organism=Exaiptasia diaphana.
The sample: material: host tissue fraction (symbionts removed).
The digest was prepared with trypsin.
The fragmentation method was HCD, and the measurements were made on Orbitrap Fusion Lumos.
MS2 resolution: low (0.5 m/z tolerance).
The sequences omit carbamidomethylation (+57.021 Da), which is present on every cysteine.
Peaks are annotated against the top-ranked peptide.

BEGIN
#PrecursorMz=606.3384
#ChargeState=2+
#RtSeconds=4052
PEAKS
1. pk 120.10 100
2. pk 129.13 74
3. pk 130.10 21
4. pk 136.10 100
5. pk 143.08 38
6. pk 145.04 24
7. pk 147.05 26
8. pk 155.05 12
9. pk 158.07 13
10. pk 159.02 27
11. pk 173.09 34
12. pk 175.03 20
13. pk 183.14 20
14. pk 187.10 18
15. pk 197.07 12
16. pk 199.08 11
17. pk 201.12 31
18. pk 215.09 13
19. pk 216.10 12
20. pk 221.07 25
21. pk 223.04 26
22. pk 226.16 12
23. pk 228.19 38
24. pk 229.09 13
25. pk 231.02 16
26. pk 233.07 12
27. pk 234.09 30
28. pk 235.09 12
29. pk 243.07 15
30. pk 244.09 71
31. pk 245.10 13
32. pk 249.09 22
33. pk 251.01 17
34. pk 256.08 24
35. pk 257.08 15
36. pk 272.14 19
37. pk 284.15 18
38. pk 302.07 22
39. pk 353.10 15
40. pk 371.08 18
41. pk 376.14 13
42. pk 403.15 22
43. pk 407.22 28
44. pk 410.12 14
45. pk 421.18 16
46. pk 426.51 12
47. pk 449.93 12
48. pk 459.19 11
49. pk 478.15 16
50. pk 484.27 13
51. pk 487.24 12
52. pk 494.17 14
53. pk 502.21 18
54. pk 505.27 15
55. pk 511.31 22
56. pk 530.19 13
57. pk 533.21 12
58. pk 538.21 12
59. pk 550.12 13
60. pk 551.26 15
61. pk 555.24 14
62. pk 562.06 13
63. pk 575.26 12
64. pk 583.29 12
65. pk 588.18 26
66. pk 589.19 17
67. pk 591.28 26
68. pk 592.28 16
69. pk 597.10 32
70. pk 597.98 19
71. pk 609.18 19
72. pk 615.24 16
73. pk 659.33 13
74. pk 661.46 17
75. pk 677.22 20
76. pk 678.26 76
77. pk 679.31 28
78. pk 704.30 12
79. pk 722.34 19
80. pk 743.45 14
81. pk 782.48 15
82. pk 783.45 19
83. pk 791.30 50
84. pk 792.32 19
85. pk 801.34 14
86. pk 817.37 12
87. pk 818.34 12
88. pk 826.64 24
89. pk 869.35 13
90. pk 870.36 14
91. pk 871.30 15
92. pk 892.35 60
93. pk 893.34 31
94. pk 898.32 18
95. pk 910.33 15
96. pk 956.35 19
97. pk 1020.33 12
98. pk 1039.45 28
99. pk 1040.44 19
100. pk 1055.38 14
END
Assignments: 147.05 [y1] | 244.09 [y2] | 407.22 [y3] | 478.15 [y4] | 591.28 [y5] | 678.26 [y6] | 791.30 [y7] | 892.35 [y8] | 1039.45 [y9] | 173.09 [b2] | 421.18 [b4] | 129.13 [y1-H2O] | 155.05 [b2-H2O] | 302.07 [b3-H2O] | 403.15 [b4-H2O] | 145.04 [a2] | 597.10 [prec-H2O^2] | 120.10 [F immonium] | 136.10 [Y immonium] | 679.31 [y6 M+1] | 792.32 [y7 M+1] | 893.34 [y8 M+1] | 1040.44 [y9 M+1]
Peptide: ATFTISLAYPK
Confidence: 0.99
Also possible: none found
Formula: C58H90N12O16 | Theoretical neutral mass: 1210.6598 Da | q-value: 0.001 | Protein: Aminopeptidase (A0A913YS51) | Protein positions: 243-253 | Species: Exaiptasia diaphana | Order taken from the database: A1-T2